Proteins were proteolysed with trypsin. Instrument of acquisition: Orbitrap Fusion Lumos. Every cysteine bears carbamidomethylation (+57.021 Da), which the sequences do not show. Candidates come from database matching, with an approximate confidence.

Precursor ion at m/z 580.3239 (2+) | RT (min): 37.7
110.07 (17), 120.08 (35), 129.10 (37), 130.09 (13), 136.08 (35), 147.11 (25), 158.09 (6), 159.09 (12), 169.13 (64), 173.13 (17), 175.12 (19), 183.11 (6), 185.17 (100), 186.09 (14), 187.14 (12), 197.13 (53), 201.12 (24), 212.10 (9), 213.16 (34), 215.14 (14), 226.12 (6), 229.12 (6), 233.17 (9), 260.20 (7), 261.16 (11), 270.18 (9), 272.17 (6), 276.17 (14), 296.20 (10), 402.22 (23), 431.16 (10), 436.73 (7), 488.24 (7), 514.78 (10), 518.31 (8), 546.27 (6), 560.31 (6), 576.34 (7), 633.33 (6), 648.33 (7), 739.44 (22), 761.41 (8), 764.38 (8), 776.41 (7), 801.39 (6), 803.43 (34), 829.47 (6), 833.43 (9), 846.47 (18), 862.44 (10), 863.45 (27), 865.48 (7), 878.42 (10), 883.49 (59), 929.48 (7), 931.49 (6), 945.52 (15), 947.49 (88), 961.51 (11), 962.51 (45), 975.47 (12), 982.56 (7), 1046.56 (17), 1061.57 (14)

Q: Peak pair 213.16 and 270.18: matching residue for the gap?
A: The peaks are 57.02 apart, matching glycine (G) with residue mass 57.02.

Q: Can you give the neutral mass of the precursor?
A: (m/z − 1.00728) × 2 = 1158.633 Da.

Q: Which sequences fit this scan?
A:
1. IVGSPM[+15.9949]ADLLK (99%)

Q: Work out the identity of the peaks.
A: y1-H2O (129.10), y1-NH3 (130.09), y1 (147.11), a2 (185.17), b2 (213.16), y2 (260.20), b3 (270.18), y7++ (402.22), internal PM[+15.9949]AD (431.16), y8-H2O++ (436.73), y7-CH4SO (739.44), y7 (803.43), y9-CH4SO (883.49), y9-H2O (929.48), y9 (947.49), y10-CH4SO (982.56), y10 (1046.56)